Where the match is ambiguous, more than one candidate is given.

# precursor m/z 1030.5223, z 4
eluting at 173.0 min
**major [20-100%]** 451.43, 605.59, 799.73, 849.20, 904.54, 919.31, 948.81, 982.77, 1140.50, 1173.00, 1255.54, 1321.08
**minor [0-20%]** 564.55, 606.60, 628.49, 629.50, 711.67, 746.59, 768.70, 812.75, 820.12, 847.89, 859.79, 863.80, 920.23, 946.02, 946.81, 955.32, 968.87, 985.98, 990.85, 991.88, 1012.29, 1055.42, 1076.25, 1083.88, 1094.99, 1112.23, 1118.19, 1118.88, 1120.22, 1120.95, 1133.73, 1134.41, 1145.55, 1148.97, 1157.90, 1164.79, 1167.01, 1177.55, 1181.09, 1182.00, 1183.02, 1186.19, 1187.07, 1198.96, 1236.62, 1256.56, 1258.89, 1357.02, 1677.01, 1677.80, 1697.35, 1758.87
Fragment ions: 451.43 = y1, 605.59 = y3, 606.60 = y3+i, 628.49 = b6, 629.50 = b6+i, 768.70 = y4, 968.87 = y6, 985.98 = b18²⁺, 1083.88 = y7, 1120.22 = b21-H2O²⁺, 1236.62 = b23²⁺
Suggested sequence: NPFGLVPVLENSQGQLIYESAITC(cam)EYLDEAYPGK(tmtpro)
Probability: 60%
Alternative assignments: something else (prob. 40%)
Neutral mass: 4118.060 Da

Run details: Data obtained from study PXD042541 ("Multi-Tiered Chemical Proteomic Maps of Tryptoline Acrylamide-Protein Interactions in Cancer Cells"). The sample comes from Homo sapiens. The digesting enzyme was trypsin. Fragmentation = CID. Expect fragment mass errors of up to 0.5 m/z.